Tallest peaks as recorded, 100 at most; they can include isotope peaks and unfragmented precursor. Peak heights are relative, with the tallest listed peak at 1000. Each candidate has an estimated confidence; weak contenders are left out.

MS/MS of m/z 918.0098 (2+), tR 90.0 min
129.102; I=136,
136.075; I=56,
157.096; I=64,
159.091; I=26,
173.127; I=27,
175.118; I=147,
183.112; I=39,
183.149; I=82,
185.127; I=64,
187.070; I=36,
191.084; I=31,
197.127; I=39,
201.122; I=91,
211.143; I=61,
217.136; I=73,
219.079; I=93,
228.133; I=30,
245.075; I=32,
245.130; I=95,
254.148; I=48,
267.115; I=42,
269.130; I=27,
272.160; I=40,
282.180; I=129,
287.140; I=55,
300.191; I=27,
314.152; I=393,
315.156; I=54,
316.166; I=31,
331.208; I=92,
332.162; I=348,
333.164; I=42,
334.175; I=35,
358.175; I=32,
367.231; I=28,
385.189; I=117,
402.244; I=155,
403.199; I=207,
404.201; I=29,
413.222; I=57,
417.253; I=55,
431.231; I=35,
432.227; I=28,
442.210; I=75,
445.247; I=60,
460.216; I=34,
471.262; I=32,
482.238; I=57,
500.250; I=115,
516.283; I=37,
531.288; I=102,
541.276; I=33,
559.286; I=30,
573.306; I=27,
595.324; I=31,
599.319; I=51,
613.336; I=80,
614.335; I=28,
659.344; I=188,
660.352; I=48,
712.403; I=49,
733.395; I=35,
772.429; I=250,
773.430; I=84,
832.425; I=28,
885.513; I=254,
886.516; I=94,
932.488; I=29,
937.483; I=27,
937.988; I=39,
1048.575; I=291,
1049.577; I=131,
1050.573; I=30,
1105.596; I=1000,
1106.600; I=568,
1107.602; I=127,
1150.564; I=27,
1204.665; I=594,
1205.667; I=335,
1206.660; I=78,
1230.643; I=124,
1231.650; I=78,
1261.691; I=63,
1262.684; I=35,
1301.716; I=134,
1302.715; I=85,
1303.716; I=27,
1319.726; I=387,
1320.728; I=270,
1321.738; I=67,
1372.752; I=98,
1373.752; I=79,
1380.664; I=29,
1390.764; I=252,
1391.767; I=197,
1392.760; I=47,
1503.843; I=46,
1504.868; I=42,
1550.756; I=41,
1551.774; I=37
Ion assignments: {"175.118": "y1", "331.208": "y3", "402.244": "y4", "531.288": "y5", "659.344": "y6", "772.429": "y7", "885.513": "y8", "1048.575": "y9", "1105.596": "y10", "1204.665": "y11", "201.122": "b2", "516.283": "y9-NH3^2", "183.112": "b2-H2O", "613.336": "b6-H2O", "712.403": "b7-H2O", "932.488": "b9-H2O", "173.127": "a2", "129.102": "int(VG-CO)", "157.096": "int(VG)", "185.127": "int(LA)", "228.133": "int(AGV)", "332.162": "int(M(+15.99)LA)", "334.175": "int(GYL)", "431.231": "int(M(+15.99)LAV)", "136.075": "imm(Y)", "333.164": "int(M(+15.99)LA) M+1", "614.335": "b6-H2O M+1", "660.352": "y6 M+1", "773.430": "y7 M+1", "886.516": "y8 M+1", "1049.577": "y9 M+1", "1050.573": "y9 M+2", "1106.600": "y10 M+1", "1107.602": "y10 M+2", "1205.667": "y11 M+1", "1206.660": "y11 M+2"}
Assignment: ISM(+15.99)LAVVGYLIQEAGVR
How sure: 0.99
Mods: oxidation on M3 | Elemental formula: C82H139N21O24S | Mass error: +1.5 ppm | Share of listed intensity explained: 55% | Bonds covered: 11 of 16 | From protein: Uncharacterized protein (PTTT1_LOCUS19954, A0A8J9SUV6) | Residues: 73-89 | Protein's organism: Phaeodactylum tricornutum | Order not fixed by the main ion series: I1-S2, M3-V6, G15-V16

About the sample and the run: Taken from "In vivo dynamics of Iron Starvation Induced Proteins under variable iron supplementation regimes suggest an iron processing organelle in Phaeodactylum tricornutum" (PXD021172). Sample source (organism): Phaeodactylum tricornutum. Sample details: material: cells. The protein sample was treated with trypsin for digestion. The instrument was Q Exactive Plus.